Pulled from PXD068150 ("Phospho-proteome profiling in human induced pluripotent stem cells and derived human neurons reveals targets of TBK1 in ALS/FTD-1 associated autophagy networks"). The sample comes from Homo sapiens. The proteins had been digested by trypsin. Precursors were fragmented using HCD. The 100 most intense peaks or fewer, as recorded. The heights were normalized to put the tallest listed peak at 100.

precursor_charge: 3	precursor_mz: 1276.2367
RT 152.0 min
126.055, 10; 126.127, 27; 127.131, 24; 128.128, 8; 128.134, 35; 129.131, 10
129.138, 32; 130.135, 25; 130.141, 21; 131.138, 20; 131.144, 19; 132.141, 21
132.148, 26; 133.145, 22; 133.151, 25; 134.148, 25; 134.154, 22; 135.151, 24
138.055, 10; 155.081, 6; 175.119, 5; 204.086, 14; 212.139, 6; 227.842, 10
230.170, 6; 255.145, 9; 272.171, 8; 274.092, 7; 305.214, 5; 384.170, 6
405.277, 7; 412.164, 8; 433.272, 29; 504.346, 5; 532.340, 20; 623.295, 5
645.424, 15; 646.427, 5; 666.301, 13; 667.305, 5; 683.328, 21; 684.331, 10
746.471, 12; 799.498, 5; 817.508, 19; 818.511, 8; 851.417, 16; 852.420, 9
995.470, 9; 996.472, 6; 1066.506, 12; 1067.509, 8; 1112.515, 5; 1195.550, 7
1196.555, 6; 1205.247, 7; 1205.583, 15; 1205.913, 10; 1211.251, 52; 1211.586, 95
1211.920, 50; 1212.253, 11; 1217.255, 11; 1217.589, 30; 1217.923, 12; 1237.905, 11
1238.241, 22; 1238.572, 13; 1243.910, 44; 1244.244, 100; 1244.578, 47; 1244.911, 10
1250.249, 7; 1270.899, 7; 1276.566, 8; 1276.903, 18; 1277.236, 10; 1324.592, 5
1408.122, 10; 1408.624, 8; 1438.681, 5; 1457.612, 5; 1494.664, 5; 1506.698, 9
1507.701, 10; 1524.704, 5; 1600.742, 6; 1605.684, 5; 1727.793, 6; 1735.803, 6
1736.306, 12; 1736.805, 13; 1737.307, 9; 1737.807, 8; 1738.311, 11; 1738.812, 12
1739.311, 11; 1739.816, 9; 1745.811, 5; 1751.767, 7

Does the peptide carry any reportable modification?
Yes, report a TMTpro tag on the N-terminus, phosphorylation on S14, phosphorylation on S19 and carbamidomethylation on C31.

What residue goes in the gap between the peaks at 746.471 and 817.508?
It works out to 71.037, which fits alanine (A) (residue mass 71.037).

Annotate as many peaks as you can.
126.127 -> reporter ion | 127.131 -> reporter ion | 128.128 -> reporter ion | 128.134 -> reporter ion | 129.131 -> reporter ion | 129.138 -> reporter ion | 130.135 -> reporter ion | 130.141 -> reporter ion | 131.138 -> reporter ion | 131.144 -> reporter ion | 132.141 -> reporter ion | 132.148 -> reporter ion | 133.145 -> reporter ion | 133.151 -> reporter ion | 134.148 -> reporter ion | 134.154 -> reporter ion | 135.151 -> reporter ion | 155.081 -> int(PG) | 175.119 -> y1 | 255.145 -> y2-17 | 272.171 -> y2 | 305.214 -> tag ion | 405.277 -> a1 | 412.164 -> int(PGPC[Carbamidomethyl]) | 433.272 -> b1 | 504.346 -> a2 | 532.340 -> b2 | 645.424 -> b3 | 646.427 -> b3 13C | 666.301 -> y6-17 | 667.305 -> y6-17 13C | 683.328 -> y6 | 684.331 -> y6 13C | 746.471 -> b4 | 799.498 -> b5-18 | 817.508 -> b5 | 818.511 -> b5 13C | 851.417 -> y8 | 852.420 -> y8 13C | 995.470 -> y10 | 996.472 -> y10 13C | 1066.506 -> y11 | 1067.509 -> y11 13C | 1195.550 -> y12 | 1196.555 -> y12 13C | 1324.592 -> y13 | 1506.698 -> y15-98 | 1507.701 -> y15-98 13C

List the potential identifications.
[TMTpro]-QVLTAPGSAGQPRS[Phospho]EDEDS[Phospho]LEEAGSPAPGPC[Carbamidomethyl]PR
Confidence: high
Alternatives: [TMTpro]-QVLTAPGS[Phospho]AGQPRSEDEDS[Phospho]LEEAGSPAPGPC[Carbamidomethyl]PR - very low
The doubt is over which residue is modified.

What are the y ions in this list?
y1, y2, y6, y8, y10, y11, y12 and y13.

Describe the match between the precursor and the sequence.
The calculated m/z is 1276.2366, so the error is +0.1 ppm.